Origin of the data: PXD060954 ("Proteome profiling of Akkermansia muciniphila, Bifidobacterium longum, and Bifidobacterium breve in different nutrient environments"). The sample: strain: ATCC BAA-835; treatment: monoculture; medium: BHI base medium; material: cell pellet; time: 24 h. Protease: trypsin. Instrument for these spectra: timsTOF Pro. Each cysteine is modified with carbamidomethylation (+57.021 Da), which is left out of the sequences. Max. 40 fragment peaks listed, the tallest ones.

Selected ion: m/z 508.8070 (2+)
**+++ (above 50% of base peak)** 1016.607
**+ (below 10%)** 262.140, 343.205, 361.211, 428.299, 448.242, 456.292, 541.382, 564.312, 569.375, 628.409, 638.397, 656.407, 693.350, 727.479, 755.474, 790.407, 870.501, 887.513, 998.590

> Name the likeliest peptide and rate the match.
RVSLLSVDK
Est. probability: 0.99

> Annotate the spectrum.
y2 (262.140) | y3 (361.211) | y4 (448.242) | b3 (343.205) | b4 (456.292) | b5 (569.375) | b6 (656.407) | b7 (755.474) | b8 (870.501) | b6-H2O (638.397) | a4 (428.299) | a5 (541.382) | a6 (628.409) | a7 (727.479) | parent (1016.607)

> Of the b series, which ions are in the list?
b3, b4, b5, b6, b7 and b8.

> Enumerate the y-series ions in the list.
y2, y3 and y4.